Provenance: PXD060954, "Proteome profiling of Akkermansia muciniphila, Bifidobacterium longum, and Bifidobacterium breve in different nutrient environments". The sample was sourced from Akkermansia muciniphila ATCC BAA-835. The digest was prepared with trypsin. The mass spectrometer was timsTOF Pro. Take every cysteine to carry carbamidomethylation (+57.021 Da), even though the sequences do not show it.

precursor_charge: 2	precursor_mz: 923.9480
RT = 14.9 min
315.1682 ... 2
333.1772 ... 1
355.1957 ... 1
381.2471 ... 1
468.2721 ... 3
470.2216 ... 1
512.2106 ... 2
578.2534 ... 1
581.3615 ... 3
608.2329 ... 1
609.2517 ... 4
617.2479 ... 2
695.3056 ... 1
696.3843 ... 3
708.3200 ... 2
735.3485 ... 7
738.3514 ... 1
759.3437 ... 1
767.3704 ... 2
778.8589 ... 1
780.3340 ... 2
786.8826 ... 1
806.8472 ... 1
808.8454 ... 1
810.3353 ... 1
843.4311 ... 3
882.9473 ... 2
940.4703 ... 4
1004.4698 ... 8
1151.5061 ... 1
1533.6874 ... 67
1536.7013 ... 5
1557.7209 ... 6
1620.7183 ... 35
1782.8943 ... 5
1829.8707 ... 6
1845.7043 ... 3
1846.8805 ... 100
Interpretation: IISPGIDM[+15.9949]PGAAVEM[+15.9949]EGK
ID confidence: 99%
Next best: none
Mods: oxidation on M8 and oxidation on M15 | Chemical formula: C78H131N19O28S2 | Share of listed intensity explained: 80% | Measured neutral mass: 1845.881 Da
What each peak is: 333.1772 [y3], 609.2517 [y5], 708.3200 [y6], 1004.4698 [y10], 1151.5061 [y11], 1533.6874 [y15], 1620.7183 [y16], 581.3615 [b6], 696.3843 [b7], 843.4311 [b8], 940.4703 [b9], 315.1682 [y3-18], 1846.8805 [prec], 355.1957 [int. ISPG]